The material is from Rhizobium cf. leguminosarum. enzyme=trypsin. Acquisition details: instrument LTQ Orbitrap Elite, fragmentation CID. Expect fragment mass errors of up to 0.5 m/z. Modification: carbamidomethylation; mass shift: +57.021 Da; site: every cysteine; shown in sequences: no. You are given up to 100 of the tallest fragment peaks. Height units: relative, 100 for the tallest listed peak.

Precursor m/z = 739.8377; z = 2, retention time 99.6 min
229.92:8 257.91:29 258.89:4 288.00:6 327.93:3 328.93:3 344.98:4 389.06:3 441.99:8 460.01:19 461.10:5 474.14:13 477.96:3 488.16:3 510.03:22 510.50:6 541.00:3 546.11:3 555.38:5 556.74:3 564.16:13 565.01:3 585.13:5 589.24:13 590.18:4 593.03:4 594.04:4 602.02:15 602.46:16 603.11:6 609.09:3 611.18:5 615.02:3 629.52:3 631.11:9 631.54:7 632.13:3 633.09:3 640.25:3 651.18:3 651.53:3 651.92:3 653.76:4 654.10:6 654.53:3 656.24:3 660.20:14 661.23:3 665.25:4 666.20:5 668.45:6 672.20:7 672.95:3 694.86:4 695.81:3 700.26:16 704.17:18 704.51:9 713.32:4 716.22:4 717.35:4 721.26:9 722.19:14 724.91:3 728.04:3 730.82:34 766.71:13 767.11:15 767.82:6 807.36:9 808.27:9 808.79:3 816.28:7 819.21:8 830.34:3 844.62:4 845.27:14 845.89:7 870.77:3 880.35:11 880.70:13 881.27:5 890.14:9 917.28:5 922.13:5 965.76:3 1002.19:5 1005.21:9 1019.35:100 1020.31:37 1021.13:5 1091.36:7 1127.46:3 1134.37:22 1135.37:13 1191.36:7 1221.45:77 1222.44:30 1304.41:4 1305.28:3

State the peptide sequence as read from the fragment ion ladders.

The 2+ precursor ion, m/z 739.8377, has neutral mass 1477.661 Da.

y series, C-terminal end first, starting from the mass of water plus a proton (19.018):
y2 288.00: +268.98 = a gap consistent with L/I + R
y3 474.14: +186.14 = W
y4 589.24: +115.10 = D
y5 660.20: +70.96 = A
y6 807.36: +147.16 = F
y8 1019.35: +211.99 = a gap consistent with D + P, or L/I + V
y9 1134.37: +115.02 = D
y10 1221.45: +87.08 = S
Remainder from the last y ion to MH+: 257.22 = a gap consistent with A + W, or C(+57.02) + P, or E + K/Q, or R + T

Starting from a proton (1.007), the b series reads from the N-terminus:
b2 257.91: +256.90 = a gap consistent with A + W, or C(+57.02) + P, or E + K/Q, or R + T
b3 344.98: +87.07 = S
b4 460.01: +115.03 = D
b6 672.20: +212.19 = a gap consistent with D + P, or L/I + V
b7 819.21: +147.01 = F
b8 890.14: +70.93 = A
b9 1005.21: +115.07 = D
b10 1191.36: +186.15 = W
b11 1304.41: +113.05 = L/I
Between the last b ion and the whole peptide (MH+ - H2O): 156.25 = R

Partial sequence: [gap 256.90]SD[gap 212.19]FADWLR. Any L could be I.

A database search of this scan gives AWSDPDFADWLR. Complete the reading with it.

Gap 256.90 -> AW (257.116)
Gap 212.19 -> PD (212.080)
Calculated mass 1477.663 Da; observed 1477.661 Da.

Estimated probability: 99%
Matched peaks: 229.92: a2, 257.91: b2, 288.00: y2, 344.98: b3, 441.99: b4-H2O, 460.01: b4, 461.10: b4 isotope, 474.14: y3, 510.03: y8^2+, 589.24: y4, 590.18: y4 isotope, 611.18: y10^2+, 654.10: b6-H2O, 660.20: y5, 661.23: y5 isotope, 672.20: b6, 704.17: y11^2+, 730.82: p-H2O^2+, 807.36: y6, 819.21: b7, 890.14: b8, 1005.21: b9, 1019.35: y8, 1020.31: y8 isotope, 1134.37: y9, 1135.37: y9 isotope, 1191.36: b10, 1221.45: y10, 1222.44: y10 isotope, 1304.41: b11, 1305.28: b11 isotope